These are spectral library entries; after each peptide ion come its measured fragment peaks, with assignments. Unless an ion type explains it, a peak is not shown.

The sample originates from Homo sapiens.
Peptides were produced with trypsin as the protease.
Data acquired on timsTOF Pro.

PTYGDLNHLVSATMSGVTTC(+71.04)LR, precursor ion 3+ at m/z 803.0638
• 449.707 — 314 "b8^2"
• 462.246 — 212 "y3"
• 506.250 — 470 "b9^2"
• 555.785 — 548 "b10^2"
• 563.300 — 316 "y4"
• 590.299 — 229 "b11-18^2"
• 590.791 — 100 "b11-17^2"
• 599.300 — 273 "b11^2"
• 634.815 — 251 "b12^2"
• 664.345 — 892 "y5"
• 676.339 — 550 "b13-18^2"
• 685.341 — 482 "b13^2"
• 741.857 — 220 "b14-18^2"
• 750.864 — 177 "b14^2"
• 763.413 — 292 "y6"
• 794.381 — 185 "b15^2"
• 794.878 — 249 "b15^2+i"
• 797.064 — 193 "precursor-18^3"
• 814.383 — 107 "b16-17^2"
• 820.432 — 1000 "y7"
• 898.405 — 191 "b8"
• 907.464 — 992 "y8"
• 1023.506 — 133 "y19^2"
• 1038.504 — 314 "y9"
• 1105.043 — 408 "y20^2"
• 1110.553 — 118 "b10"
• 1139.554 — 284 "y10"
• 1155.565 — 357 "y21^2"
• 1210.590 — 152 "y11"
• 1297.622 — 241 "y12"
• 1396.689 — 97 "y13"
Confidence: 0.99

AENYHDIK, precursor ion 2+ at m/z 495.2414
• 260.198 — 199 "y2"
• 366.179 — 203 "int(HDI)"
• 375.224 — 208 "y3"
• 415.174 — 281 "int(NYH)"
• 416.159 — 401 "int(YHD)"
• 512.284 — 694 "y4"
• 530.199 — 709 "int(NYHD)"
• 587.257 — 165 "a5"
• 615.249 — 187 "b5"
• 675.347 — 440 "y5"
• 730.279 — 564 "b6"
• 772.365 — 279 "y6-17"
• 789.389 — 1000 "y6"
• 918.433 — 258 "y7"
Confidence: 0.99

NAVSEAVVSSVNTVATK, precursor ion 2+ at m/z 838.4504
• 268.127 — 60 "b3-17"
• 285.156 — 300 "b3"
• 354.178 — 63 "b4-18"
• 387.186 — 100 "int(AVSE)"
• 483.221 — 155 "b5-18"
• 501.229 — 175 "b5"
• 555.242 — 201 "b6-17"
• 572.273 — 207 "b6"
• 633.356 — 131 "y6"
• 643.335 — 89 "a7"
• 654.309 — 282 "b7-17"
• 671.335 — 300 "b7"
• 732.421 — 68 "y7"
• 753.375 — 62 "b8-17"
• 770.405 — 174 "b8"
• 819.455 — 259 "y8"
• 906.486 — 1000 "y9"
• 1005.558 — 729 "y10"
• 1104.627 — 434 "y11"
• 1175.662 — 330 "y12"
• 1304.692 — 164 "y13"
• 1391.732 — 179 "y14"
• 1392.727 — 186 "y14+i"
Confidence: 0.99

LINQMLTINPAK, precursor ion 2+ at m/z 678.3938
• 243.110 — 104 "int(NQ)"
• 315.205 — 457 "y3"
• 341.221 — 141 "b3"
• 356.195 — 86 "int(INQ)"
• 374.152 — 183 "int(NQM)"
• 412.215 — 91 "y4-17"
• 429.247 — 463 "y4"
• 469.278 — 226 "b4"
• 487.236 — 86 "int(INQM)"
• 542.332 — 211 "y5"
• 565.307 — 107 "y10^2"
• 583.289 — 99 "b5-17"
• 600.318 — 181 "b5"
• 643.378 — 899 "y6"
• 756.462 — 950 "y7"
• 796.445 — 83 "b7-18"
• 870.476 — 155 "y8-17"
• 887.499 — 1000 "y8"
• 1015.560 — 348 "y9"
• 1112.583 — 124 "y10-17"
• 1129.602 — 761 "y10"
Confidence: 0.99

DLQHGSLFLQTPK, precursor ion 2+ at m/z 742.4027
• 201.121 — 164 "a2"
• 244.167 — 489 "y2"
• 261.159 — 215 "int(LF)"
• 328.193 — 180 "y3-17"
• 494.244 — 179 "b4"
• 564.310 — 347 "y10^2"
• 586.351 — 200 "y5"
• 619.336 — 280 "y11-18^2"
• 619.836 — 610 "y11-17^2"
• 638.290 — 205 "b6"
• 733.429 — 214 "y6"
• 733.894 — 494 "precursor-17^2"
• 751.386 — 217 "b7"
• 898.431 — 255 "b8"
• 990.556 — 1000 "y9"
• 1139.579 — 299 "b10"
• 1222.612 — 352 "b11-18"
Confidence: 0.99

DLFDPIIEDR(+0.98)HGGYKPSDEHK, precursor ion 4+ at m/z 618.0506
• 266.163 — 174 "y2-18"
• 413.219 — 210 "y3"
• 491.213 — 270 "b4"
• 502.247 — 149 "y8^2"
• 590.279 — 245 "y15^3"
• 627.796 — 512 "y11^2"
• 660.325 — 1000 "y17^3"
• 694.309 — 182 "y6-18"
• 697.828 — 174 "y12-17^2"
• 698.669 — 172 "y18^3"
• 699.005 — 310 "y18^3+i"
• 706.340 — 178 "y12^2"
• 712.323 — 725 "y6"
• 763.847 — 255 "y13^2"
• 806.873 — 142 "b14-17^2"
• 819.367 — 223 "y14-18^2"
• 819.870 — 285 "y14-17^2"
• 828.376 — 305 "y14^2"
• 876.410 — 296 "y15-17^2"
• 884.914 — 676 "y15^2"
• 989.983 — 250 "y17^2"
Confidence: 0.90